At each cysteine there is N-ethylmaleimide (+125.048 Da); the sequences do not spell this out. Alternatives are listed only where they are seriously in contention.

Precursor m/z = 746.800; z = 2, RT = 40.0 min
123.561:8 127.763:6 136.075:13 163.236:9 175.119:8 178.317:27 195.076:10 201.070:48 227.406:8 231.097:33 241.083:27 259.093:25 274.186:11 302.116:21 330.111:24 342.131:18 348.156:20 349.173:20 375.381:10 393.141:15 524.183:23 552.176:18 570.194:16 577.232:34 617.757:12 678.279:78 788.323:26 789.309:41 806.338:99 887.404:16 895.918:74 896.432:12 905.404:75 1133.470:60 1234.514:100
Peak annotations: 349.173 y3; 577.232 y4; 678.279 y5; 806.338 y6; 905.404 y7; 1133.470 y8; 1234.514 y9; 617.757 y9++; 259.093 b2; 788.323 y6-H2O; 789.309 y6-NH3; 887.404 y7-H2O; 241.083 b2-H2O; 342.131 b3-H2O; 570.194 b4-H2O; 231.097 a2; 302.116 internal TC-CO; 330.111 internal TC
Sequence: EETCVQTCSDK (confidence 99%)
Modifications: only the fixed ones
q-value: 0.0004
Stretches of unproven order: S9-K11

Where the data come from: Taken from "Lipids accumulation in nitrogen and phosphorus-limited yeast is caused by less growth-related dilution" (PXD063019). Species in the dataset: Yarrowia lipolytica and Rhodotorula toruloides. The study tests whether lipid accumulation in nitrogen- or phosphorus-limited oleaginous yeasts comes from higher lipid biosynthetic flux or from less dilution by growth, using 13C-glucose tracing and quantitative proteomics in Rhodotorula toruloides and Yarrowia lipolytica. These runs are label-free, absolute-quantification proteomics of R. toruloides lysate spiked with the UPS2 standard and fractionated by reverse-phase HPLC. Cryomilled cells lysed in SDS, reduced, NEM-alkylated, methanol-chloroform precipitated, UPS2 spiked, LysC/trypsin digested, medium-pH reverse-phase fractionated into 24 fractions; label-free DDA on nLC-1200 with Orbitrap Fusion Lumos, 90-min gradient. The sample: strain: IFO0880; material: cells; method: label-free data-dependent acquisition, Orbitrap Fusion Lumos. enzyme=trypsin. The peptide ions were fragmented by HCD.